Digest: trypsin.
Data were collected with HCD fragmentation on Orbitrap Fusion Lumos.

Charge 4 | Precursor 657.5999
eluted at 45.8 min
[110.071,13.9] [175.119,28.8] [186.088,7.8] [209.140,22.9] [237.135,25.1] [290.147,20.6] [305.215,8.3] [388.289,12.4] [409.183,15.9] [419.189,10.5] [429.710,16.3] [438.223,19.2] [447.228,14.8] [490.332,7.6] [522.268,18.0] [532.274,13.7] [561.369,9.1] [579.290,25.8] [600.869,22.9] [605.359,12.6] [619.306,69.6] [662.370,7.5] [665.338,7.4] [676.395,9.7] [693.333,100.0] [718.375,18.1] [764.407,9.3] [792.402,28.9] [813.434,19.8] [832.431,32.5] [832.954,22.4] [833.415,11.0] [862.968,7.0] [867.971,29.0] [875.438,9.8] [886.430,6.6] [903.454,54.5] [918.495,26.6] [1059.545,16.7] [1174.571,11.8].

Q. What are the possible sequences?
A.
- HVGDLGNVTAGK(tmtpro)DGVANVSIEDR [99%]

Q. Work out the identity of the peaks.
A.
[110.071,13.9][immonium H] [175.119,28.8][y1] [186.088,7.8][internal-AN] [209.140,22.9][a2] [237.135,25.1][b2] [290.147,20.6][y2] [305.215,8.3][cleaved tag] [388.289,12.4][unknown] [409.183,15.9][b4] [419.189,10.5][y3] [429.710,16.3][unknown] [438.223,19.2][b9-H2O(2+)] [447.228,14.8][b9(2+)] [490.332,7.6][internal-GK(tmtpro)] [522.268,18.0][b5] [532.274,13.7][y4] [561.369,9.1][internal-AGK(tmtpro)] [579.290,25.8][b6] [600.869,22.9][unknown] [605.359,12.6][internal-GK(tmtpro)D] [619.306,69.6][y5] [662.370,7.5][unknown] [665.338,7.4][a7] [676.395,9.7][internal-AGK(tmtpro)D] [693.333,100.0][b7] [718.375,18.1][y6] [764.407,9.3][a8] [792.402,28.9][b8] [813.434,19.8][b14(2+)] [832.431,32.5][unknown] [832.954,22.4][unknown] [833.415,11.0][unknown] [862.968,7.0][b15(2+)] [867.971,29.0][y14(2+)] [875.438,9.8][b9-H2O] [886.430,6.6][y8-NH3] [903.454,54.5][y8] [918.495,26.6][y15(2+)] [1059.545,16.7][y10] [1174.571,11.8][y11].

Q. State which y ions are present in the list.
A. y1, y2, y3, y4, y5, y6, y8, y10, y11, y14 and y15.

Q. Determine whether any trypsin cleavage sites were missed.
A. 1, after K12.